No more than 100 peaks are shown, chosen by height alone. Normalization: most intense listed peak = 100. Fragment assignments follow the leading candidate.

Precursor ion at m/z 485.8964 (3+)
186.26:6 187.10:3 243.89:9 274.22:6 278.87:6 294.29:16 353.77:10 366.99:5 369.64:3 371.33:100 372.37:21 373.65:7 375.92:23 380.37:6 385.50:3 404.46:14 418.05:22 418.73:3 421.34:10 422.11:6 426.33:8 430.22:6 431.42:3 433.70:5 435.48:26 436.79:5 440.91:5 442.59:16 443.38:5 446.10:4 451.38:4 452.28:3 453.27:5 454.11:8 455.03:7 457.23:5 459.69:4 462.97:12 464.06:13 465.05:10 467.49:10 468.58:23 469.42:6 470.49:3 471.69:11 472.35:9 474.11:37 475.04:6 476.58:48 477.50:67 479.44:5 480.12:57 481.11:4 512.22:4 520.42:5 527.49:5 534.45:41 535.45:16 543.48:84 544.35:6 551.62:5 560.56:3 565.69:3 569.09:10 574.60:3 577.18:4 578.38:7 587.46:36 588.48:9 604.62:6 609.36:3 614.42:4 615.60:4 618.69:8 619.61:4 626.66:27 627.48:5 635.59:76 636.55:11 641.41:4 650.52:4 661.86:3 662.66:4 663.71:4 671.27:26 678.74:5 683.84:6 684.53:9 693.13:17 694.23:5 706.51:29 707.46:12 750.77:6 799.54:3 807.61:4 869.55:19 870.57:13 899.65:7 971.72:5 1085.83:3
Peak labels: 371.33 [y3], 243.89 [y4^2+], 587.46 [y5], 294.29 [y5^2+], 375.92 [y6^2+], 635.59 [y10^2+], 693.13 [y11^2+], 430.22 [b4], 706.51 [b6], 353.77 [b6^2+], 869.55 [b7], 435.48 [b7^2+], 543.48 [b9^2+], 569.09 [y9-H2O^2+], 626.66 [y10-H2O^2+], 426.33 [b7-H2O^2+], 534.45 [b9-H2O^2+], 480.12 [precursor-H2O^3+], 372.37 [y3 13C], 588.48 [y5 13C], 707.46 [b6 13C], 870.57 [b7 13C]
Possible sequences:
1. ADDKFEYTDPVR (very strong, 99%)
Modifications: none | Theoretical neutral mass: 1454.6678 Da | Error: -0.3 ppm | Bond coverage: 7 of 11 | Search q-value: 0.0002 | Neutral mass: 1454.667 Da | Order taken from the database: D3-K4, F5-E6, P10-R12

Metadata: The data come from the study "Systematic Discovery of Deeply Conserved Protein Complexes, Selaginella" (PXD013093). The specimen is from Selaginella moellendorffii. Recorded for this sample: run type: fraction series; material: green tissue; extract: native protein extract, size exclusion chromatography; fraction: SEC fraction 03. Peptides were produced with trypsin as the protease. Spectra were acquired on Orbitrap Fusion Lumos. MS2 resolution: low (0.5 m/z tolerance).